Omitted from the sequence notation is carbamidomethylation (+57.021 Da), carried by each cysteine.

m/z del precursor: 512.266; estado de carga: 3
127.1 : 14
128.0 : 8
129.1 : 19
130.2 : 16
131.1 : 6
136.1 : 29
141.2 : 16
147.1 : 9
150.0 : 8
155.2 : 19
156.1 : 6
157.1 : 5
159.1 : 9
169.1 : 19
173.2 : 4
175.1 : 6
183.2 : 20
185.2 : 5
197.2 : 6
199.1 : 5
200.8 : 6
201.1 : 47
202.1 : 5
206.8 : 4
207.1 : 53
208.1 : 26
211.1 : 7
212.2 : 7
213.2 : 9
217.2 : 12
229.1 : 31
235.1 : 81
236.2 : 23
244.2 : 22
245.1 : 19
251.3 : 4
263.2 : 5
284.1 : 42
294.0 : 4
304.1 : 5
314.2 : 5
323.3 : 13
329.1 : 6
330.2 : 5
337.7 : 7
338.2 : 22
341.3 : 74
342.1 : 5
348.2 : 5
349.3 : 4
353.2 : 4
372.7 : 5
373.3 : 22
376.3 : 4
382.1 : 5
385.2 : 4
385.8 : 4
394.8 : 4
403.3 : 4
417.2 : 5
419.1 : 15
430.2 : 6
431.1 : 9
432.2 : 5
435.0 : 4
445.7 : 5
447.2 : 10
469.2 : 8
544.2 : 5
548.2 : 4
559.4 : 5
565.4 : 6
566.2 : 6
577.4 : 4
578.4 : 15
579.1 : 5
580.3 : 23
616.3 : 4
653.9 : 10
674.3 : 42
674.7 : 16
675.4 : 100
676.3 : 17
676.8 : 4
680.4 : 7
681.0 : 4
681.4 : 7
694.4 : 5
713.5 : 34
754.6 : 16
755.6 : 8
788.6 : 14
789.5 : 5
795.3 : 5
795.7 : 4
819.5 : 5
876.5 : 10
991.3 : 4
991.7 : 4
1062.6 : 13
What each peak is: 147.1 is y1, 244.2 is y2, 341.3 is y3, 235.1 is y4²⁺, 616.3 is y5, 713.5 is y6, 876.5 is y7, 1062.6 is y9, 580.3 is y10²⁺, 653.9 is y11²⁺, 229.1 is b2, 376.3 is b3, 544.2 is b5, 129.1 is y1-H2O, 323.3 is y3-H2O, 211.1 is b2-H2O, 201.1 is a2, 136.1 is immonium Y
Best candidate: IDFPADYPFKPPK
P(correct): 0.99
Modifications: none
Species: Prymnesium parvum
Order not shown by the fragments: I1-D2

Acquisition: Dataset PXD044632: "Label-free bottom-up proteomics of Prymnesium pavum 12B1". Source organism: Prymnesium parvum. Proteins were proteolysed with trypsin. Fragmentation: HCD; instrument: Orbitrap Fusion. Fragments were measured at unit resolution, so match them within 0.5 m/z.